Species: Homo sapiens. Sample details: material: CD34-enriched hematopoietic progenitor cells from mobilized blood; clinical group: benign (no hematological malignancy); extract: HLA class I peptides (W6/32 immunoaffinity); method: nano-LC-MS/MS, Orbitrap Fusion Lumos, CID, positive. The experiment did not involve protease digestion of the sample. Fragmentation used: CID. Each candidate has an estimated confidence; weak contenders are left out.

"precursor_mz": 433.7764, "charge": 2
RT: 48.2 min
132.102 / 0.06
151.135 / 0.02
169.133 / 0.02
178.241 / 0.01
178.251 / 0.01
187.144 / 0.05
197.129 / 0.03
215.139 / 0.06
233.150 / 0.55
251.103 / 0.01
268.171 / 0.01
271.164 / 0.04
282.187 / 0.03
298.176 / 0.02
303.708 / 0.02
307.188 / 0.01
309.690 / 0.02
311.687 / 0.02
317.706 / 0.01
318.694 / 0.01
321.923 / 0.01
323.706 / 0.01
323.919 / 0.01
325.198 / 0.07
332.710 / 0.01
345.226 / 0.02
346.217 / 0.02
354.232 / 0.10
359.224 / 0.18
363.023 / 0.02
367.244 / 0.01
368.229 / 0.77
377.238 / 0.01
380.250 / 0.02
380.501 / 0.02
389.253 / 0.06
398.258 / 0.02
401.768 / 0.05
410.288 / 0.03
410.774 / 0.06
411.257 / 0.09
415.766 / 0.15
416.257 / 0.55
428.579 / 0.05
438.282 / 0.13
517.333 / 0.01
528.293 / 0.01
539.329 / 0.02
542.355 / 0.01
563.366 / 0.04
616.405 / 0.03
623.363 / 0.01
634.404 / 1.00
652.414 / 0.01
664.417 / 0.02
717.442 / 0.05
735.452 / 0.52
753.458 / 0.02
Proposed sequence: APRIPVTL, very high, 99%
Chemical formula: C40H71N11O10 | Mass error: -0.3 ppm | Bonds covered: 6 of 7 | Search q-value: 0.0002 | Protein match: Acyl-protein thioesterase 2 (LYPLA2, O95372) | Species: Homo sapiens | Measured neutral mass: 865.538 Da | Residues whose order the peaks leave open: P2-R3
Fragment annotation: y1 (132.102), internal PV-CO (169.133), internal PV (197.129), y2-H2O (215.139), y2 (233.150), b5++ (268.171), internal PVT (298.176), b3-H2O (307.188), b6++ (317.706), b3 (325.198), b7-H2O++ (359.224), internal PRI (367.244), b7++ (368.229), y7-H2O++ (389.253), y7++ (398.258), a4 (410.288), y4-H2O (411.257), b4 (438.282), y5 (542.355), internal PRIPV (563.366), b6 (634.404), internal PRIPVT (664.417), b7-H2O (717.442), b7 (735.452)